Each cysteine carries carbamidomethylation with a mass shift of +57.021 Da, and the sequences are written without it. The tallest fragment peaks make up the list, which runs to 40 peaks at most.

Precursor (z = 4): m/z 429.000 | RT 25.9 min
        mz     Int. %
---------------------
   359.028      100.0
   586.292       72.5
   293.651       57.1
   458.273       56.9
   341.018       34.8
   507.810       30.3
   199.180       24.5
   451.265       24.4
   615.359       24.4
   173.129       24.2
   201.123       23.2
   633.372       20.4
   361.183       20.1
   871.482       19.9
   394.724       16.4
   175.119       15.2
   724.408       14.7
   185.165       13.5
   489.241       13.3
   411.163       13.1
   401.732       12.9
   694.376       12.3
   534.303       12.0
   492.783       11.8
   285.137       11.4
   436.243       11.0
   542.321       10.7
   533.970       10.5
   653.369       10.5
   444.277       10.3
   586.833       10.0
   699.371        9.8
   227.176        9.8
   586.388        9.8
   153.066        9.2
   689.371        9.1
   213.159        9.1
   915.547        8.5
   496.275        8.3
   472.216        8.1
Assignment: ILVTHTLHVLPQADR
Match probability: 0.99
Other possibilities: none
PTMs: none | Elemental formula: C77H129N23O21 | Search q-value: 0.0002 | From protein: ATP-binding cassette sub-family C member 6 (Abcc6, Q9R1S7) | Residues: 806-820 | Stretches of unproven order: T4-H8, A13-D14
Explained peaks: y5 (586.292), y5^2 (293.651), b8^2 (458.273), b9^2 (507.810), a2 (199.180), int. LVTH (451.265), int. VT-CO (173.129), int. VT (201.123), y3 (361.183), y1 (175.119), int. LV-CO (185.165), y4 (489.241), y12^2 (694.376), y14^3+i (534.303), y5-NH3^2 (285.137), y14^3 (533.970), y6 (699.371), b2 (227.176), int. LV (213.159), b8 (915.547), y13^3 (496.275), y4-NH3 (472.216)

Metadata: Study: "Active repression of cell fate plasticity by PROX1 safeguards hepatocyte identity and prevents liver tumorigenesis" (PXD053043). Taxon: Mus musculus. Protease for the digest: trypsin. Mass spectrometer Orbitrap Exploris 480, fragmentation HCD.